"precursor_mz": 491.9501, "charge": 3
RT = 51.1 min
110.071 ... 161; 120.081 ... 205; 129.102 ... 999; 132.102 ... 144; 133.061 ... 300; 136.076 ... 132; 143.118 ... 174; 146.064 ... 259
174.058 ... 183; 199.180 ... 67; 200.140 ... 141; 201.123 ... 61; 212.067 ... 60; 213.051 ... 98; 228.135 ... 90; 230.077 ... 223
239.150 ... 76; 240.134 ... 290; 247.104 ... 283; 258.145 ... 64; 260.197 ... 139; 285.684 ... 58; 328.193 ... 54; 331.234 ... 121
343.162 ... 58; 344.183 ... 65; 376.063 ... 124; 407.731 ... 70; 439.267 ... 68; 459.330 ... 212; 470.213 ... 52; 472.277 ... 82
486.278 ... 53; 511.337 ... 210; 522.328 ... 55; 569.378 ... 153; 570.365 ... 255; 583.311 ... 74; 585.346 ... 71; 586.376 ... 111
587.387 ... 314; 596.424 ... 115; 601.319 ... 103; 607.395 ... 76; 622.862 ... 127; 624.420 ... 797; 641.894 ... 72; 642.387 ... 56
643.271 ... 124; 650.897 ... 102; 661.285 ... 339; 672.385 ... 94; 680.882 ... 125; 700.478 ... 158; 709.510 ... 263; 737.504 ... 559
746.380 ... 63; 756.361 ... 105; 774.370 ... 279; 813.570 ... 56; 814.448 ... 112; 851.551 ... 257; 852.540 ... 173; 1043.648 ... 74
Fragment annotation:
132.102: y1 +L
260.197: y2 +K
331.234: y3 +A
459.330: y4 +K
587.387: y5 +Q
700.478: y6 +I
1043.648: y9 +TEL
522.328: y9 2+
586.376: y10 2+ +K
650.897: y11 2+ +E
174.058: b1 +(+42.01)-M
661.285: b5
774.370: b6 +L
570.365: y5-NH3
285.684: y5-NH3 2+
641.894: y11-H2O 2+
642.387: y11-NH3 2+
643.271: b5-H2O
756.361: b6-H2O
146.064: a1
746.380: a6
486.278: prec-NH3 3+
344.183: int(TEL)
472.277: int(KTEL)
Leading candidate: (+42.01)-MEKTELIQKAKL
Conf.: almost certain, 99%
Chemical formula: C65H116N16O20S
Theoretical neutral mass: 1472.8273 Da
Mass error: +0.8 ppm
Explained intensity: 32%
Bond coverage: 10 of 11
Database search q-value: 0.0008
Protein match: 14-3-3 protein theta (YWHAQ, P27348)
Residues: 1-12
Species: Homo sapiens

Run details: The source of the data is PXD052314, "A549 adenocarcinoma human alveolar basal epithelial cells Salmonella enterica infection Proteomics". Organisms in this study: Escherichia coli and Homo sapiens. The experiment did not involve protease digestion of the sample. Data were collected with HCD fragmentation on Orbitrap Exploris 480.